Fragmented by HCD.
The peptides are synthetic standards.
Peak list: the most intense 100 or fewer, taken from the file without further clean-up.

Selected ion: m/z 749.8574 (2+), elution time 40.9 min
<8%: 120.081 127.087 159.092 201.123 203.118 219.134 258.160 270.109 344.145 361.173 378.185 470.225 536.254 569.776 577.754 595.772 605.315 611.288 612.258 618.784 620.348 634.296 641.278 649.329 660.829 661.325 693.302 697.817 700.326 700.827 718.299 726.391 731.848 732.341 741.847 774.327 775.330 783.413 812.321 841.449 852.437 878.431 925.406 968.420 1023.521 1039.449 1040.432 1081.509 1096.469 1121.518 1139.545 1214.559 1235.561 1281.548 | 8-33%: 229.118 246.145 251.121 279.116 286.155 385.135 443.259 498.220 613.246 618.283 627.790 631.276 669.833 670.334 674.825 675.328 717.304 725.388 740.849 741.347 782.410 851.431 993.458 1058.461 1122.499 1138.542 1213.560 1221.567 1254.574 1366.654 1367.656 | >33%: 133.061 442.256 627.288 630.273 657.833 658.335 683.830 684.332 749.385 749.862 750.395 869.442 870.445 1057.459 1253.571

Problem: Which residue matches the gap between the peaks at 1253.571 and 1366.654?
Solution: Difference 113.083, in line with leucine or isoleucine (L/I) (residue mass 113.084).

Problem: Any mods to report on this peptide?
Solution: No.

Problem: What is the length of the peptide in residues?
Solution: Number of residues: 13.

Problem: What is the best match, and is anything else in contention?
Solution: VWRPWGSPGDDLN
Reliability: firm
Close rivals: -

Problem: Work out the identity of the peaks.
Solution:
133.061,y1
159.092,immonium W
229.118,y2-NH3
246.145,y2
258.160,a2
270.109,internal PGD
286.155,b2
344.145,y3-NH3
361.173,y3
385.135,internal PGDD
442.256,b3
443.259,b3 13C
498.220,internal PGDDL
569.776,b10²⁺
612.258,y6-H2O
613.246,y6-NH3
618.283,b11-H2O²⁺
618.784,b11-H2O²⁺ 13C
627.288,b11²⁺
627.790,b11²⁺ 13C
630.273,y6
631.276,y6 13C
674.825,b12-H2O²⁺
675.328,b12-H2O²⁺ 13C
683.830,b12²⁺
684.332,b12²⁺ 13C
700.326,y12²⁺
700.827,y12²⁺ 13C
717.304,y7
725.388,b5
726.391,b5 13C
740.849,p-H2O²⁺
741.347,p-NH3²⁺
741.847,p-NH3²⁺ 13C
749.862,p²⁺
774.327,y8
775.330,y8 13C
782.410,b6
783.413,b6 13C
841.449,a7
851.431,b7-H2O
852.437,b7-H2O 13C
869.442,b7
870.445,b7 13C
1023.521,b9
1039.449,y10-H2O
1040.432,y10-NH3
1057.459,y10
1058.461,y10 13C
1121.518,b10-NH3
1138.542,b10
1139.545,b10 13C
1213.560,y11
1214.559,y11 13C
1235.561,b11-H2O
1253.571,b11
1254.574,b11 13C
1366.654,b12
1367.656,b12 13C

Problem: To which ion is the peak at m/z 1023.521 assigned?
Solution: At m/z 1023.521 the ion is b9, which denotes the first 9 residues (VWRPWGSPG), charge 1+.

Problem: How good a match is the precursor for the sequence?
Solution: The calculated m/z comes out at 749.8573, for an error of +0.1 ppm.